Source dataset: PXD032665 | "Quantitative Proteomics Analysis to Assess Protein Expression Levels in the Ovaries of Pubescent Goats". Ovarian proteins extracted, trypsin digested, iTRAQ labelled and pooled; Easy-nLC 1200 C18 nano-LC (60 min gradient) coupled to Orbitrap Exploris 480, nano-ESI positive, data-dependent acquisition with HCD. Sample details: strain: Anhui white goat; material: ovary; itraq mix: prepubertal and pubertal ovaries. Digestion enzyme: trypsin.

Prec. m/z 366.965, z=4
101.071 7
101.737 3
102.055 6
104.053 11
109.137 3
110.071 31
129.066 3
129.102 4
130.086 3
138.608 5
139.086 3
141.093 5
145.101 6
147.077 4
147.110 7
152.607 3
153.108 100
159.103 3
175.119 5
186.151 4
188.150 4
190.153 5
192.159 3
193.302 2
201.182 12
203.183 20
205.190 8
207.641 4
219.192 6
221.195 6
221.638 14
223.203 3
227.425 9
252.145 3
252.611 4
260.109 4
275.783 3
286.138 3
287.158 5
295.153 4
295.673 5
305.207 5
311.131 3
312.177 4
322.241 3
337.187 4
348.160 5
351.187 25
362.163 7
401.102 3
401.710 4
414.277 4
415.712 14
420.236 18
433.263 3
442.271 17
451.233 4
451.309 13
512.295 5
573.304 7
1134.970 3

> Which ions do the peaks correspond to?
| m/z | ion |
|---|---|
| 512.295 | y6 2+ |
| 442.271 | b1 +(+304.21)-H |
| 221.638 | b1 2+ |
| 573.304 | b2 +M |
| 287.158 | b2 2+ |
| 351.187 | b3 2+ +Q |
| 415.712 | b4 2+ +E |
| 451.233 | b5 2+ +A |
| 414.277 | a1 |
| 101.071 | imm(Q) |
| 102.055 | imm(E) |
| 104.053 | imm(M) |
| 110.071 | imm(H) |

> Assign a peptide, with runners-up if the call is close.
(+304.21)-HMQEALK(+304.21)
ID confidence: highly likely

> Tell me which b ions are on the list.
b1, b2, b3, b4 and b5.

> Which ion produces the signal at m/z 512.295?
The peak at m/z 512.295 is assigned to y6 2+, which represents the last 6 residues (MQEALK), charge 2+.

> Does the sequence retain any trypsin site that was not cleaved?
No missed sites.

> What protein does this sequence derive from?
Microtubule associated protein 1A (MAP1A, A0A452EVM6), residues 918 to 924 (shared; other genes: 1).